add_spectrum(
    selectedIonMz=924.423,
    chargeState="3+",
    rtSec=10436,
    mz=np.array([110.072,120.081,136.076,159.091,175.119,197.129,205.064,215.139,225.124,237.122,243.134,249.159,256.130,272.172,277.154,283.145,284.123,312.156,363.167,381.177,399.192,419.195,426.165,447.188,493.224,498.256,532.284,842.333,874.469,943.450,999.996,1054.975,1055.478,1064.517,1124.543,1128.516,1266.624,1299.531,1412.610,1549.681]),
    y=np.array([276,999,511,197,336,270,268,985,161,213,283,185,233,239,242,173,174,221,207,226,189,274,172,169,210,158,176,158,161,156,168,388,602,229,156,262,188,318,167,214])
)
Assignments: 493.22 -> y3, 1299.53 -> y11, 1412.61 -> y12, 1549.68 -> y13, 1054.98 -> y18++, 1128.52 -> y19++, 243.13 -> b2, 225.12 -> b2-H2O, 312.16 -> b3-H2O, 399.19 -> b4-H2O, 498.26 -> b5-H2O, 215.14 -> a2, 249.16 -> internal YI-CO, 277.15 -> internal YI, 284.12 -> internal PDA, 447.19 -> internal PDAY, 110.07 -> imm H, 120.08 -> imm F, 136.08 -> imm Y, 159.09 -> imm W, 1055.48 -> y18++ iso1
Sequence: EISSVFPDAYIHLGGDEVSFDC(cam)WK
Conf.: fairly high
Molecular formula: C126H179N29O40S
Cleavages seen: 7 of 23
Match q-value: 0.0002
From protein: Beta-hexosaminidase (HEXB, F1NTQ2)
Neutral mass: 2770.247 Da
Residues the ladder does not order: E1-I2, S3-V5, P7-I11, G14-D21, C22-K24

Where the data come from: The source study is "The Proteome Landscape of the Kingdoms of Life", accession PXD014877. Experimental condition: organism: Gallus gallus; fraction: high-pH fraction 7. Digestion was done with trypsin. The mass spectrometer used was Q Exactive, with HCD as the fragmentation method.